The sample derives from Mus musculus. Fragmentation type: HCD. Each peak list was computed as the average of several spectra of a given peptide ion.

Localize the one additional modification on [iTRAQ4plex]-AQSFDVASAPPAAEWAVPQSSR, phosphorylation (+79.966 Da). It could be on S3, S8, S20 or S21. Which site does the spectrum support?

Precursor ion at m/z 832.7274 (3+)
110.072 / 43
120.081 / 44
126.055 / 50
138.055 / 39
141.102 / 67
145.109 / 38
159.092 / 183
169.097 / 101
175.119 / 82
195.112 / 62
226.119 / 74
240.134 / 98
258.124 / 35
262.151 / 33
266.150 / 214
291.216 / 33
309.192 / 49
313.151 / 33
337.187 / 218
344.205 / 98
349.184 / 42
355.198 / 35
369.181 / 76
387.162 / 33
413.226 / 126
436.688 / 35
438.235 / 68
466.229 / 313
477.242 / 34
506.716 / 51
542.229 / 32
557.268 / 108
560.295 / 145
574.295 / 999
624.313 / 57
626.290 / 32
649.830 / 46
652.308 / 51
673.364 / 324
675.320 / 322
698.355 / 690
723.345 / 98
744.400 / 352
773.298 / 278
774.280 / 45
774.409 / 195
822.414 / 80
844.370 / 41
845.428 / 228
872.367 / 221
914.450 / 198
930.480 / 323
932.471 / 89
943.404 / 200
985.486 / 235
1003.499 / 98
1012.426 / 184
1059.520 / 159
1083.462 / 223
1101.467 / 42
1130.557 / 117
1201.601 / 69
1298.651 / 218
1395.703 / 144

With the modification at S3, the peptide reads [iTRAQ4plex]-AQS[Phospho]FDVASAPPAAEWAVPQSSR. There is a fit between b(5) at 773.298, b(6) at 872.367 and b(7) at 943.404 and S3, and none between b(5) at 773.298, b(6) at 872.367 and b(7) at 943.404 and S8. The site that agrees with y(5) at 574.295, y(13)²⁺ at 698.355 and y(7) at 744.400 is S3 and not S20. The ions y(5) at 574.295, y(13)²⁺ at 698.355 and y(7) at 744.400 fit S3 and not S21.

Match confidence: 99%
Fragment annotation:
120.081 → F immonium
141.102 → int. AP-CO
145.109 → tag ion
159.092 → W immonium
169.097 → int. AP
175.119 → y(1)
195.112 → int. PP
226.119 → int. PQ
240.134 → int. PAA
258.124 → int. WA
262.151 → y(2)
266.150 → int. APP
313.151 → int. PQS
337.187 → y(6)²⁺
344.205 → b(2)
349.184 → y(3)
369.181 → int. PAAE
387.162 → int. AEW
413.226 → b(3)-H3PO4
466.229 → int. PPAAE
477.242 → y(4)
557.268 → y(5)-NH3
560.295 → b(4)-H3PO4
574.295 → y(5)
626.290 → int. PAAEWA
649.830 → y(12)²⁺
652.308 → int. PPAAEW
673.364 → y(6)
675.320 → b(5)-H3PO4
698.355 → y(13)²⁺
744.400 → y(7)
773.298 → b(5)
844.370 → a(6)
845.428 → b(7)-H3PO4
872.367 → b(6)
930.480 → y(8)
943.404 → b(7)
1003.499 → b(9)-H3PO4
1012.426 → b(8)-H2O
1059.520 → y(9)
1083.462 → b(9)-H2O
1101.467 → b(9)
1130.557 → y(10)
1201.601 → y(11)
1298.651 → y(12)
1395.703 → y(13)